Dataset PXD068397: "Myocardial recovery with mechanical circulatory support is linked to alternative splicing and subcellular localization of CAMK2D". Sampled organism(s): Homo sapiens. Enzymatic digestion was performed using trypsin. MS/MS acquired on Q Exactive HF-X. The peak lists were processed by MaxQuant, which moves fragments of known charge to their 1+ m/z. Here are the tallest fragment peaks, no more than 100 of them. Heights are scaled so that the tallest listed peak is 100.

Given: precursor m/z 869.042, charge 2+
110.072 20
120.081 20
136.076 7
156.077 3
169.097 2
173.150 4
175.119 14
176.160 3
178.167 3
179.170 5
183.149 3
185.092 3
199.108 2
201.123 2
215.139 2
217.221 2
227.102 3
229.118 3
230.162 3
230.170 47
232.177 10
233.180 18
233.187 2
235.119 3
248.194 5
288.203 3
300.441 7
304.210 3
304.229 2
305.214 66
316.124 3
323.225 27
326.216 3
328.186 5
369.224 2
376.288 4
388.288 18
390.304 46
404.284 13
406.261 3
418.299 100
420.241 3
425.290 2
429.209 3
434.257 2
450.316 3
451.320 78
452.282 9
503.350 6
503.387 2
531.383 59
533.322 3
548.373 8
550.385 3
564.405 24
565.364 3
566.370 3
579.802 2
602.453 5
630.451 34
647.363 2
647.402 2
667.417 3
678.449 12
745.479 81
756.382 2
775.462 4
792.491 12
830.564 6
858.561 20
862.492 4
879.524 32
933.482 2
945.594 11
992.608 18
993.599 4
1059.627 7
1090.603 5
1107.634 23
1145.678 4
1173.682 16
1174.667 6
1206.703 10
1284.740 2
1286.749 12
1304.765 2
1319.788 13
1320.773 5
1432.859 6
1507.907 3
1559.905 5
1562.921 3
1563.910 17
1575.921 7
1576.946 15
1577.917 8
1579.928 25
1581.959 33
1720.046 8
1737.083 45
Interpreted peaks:
y1 +K[TMTpro]	451.320
y2 +L	564.405
y3 +N	678.449
y4 +N	792.491
y5 +S	879.524
y6 +I	992.608
y7 +D	1107.634
y8 +V	1206.703
y9 +L	1319.788
b1 +[TMTpro]-I	418.299
b2 +L	531.383
b3 +V	630.451
b4 +D	745.479
b5 +I	858.561
b6 +S	945.594
b8 +NN	1173.682
y4-NH3	775.462
y5-NH3	862.492
y7-NH3	1090.603
a1	390.304
a2	503.387
a3	602.453
a5	830.564
p	1737.083
IS internal	201.123
DI internal	229.118
SNN internal	316.124
LVD internal	328.186
ISNN internal	429.209
tag ion	305.214
Proposed sequence: [TMTpro]-ILVDISNNLK[TMTpro] (firm, 99%)
Modifications: a TMTpro tag on the N-terminus and a TMTpro tag on K10; Theoretical neutral mass: 1736.0693 Da; Intensity explained: 60%; Cleavages seen: 9 of 9; Observed mass: 1736.069 Da